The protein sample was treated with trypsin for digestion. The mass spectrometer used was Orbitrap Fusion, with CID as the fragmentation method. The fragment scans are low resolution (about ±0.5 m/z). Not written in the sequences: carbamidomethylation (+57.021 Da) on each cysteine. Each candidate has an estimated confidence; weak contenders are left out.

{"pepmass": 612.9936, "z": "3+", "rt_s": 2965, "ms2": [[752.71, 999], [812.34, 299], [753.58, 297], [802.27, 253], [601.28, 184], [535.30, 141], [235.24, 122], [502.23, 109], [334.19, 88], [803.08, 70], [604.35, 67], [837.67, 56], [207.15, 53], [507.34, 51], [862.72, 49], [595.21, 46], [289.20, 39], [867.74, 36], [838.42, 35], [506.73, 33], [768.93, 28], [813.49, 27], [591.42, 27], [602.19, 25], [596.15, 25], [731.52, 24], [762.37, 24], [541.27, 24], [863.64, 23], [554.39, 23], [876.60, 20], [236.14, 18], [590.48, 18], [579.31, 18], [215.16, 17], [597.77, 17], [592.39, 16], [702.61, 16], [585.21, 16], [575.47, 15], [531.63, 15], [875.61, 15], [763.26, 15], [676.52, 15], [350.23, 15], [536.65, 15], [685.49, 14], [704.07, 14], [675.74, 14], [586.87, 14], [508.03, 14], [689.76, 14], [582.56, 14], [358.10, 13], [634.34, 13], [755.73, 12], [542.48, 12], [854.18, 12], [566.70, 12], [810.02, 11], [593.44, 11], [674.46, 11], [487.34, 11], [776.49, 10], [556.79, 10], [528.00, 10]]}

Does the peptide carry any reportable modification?
No, none to report.

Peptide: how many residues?
A total of 15 residues.

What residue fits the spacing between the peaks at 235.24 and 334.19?
It works out to 98.95, which fits valine (V) (residue mass 99.07).

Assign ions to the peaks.
- y(12)++, 752.71
- y(12)+++, 502.23
- y(13)++, 802.27
- y(13)+++, 535.30
- b(2), 235.24
- b(3), 334.19
- a(2), 207.15

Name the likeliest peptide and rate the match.
YAVPEFLYTEHGVRR (98%)

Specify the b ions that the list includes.
b2 and b3.

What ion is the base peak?
At m/z 752.71: y(12)++, corresponding to the last 12 residues (PEFLYTEHGVRR), charge 2+.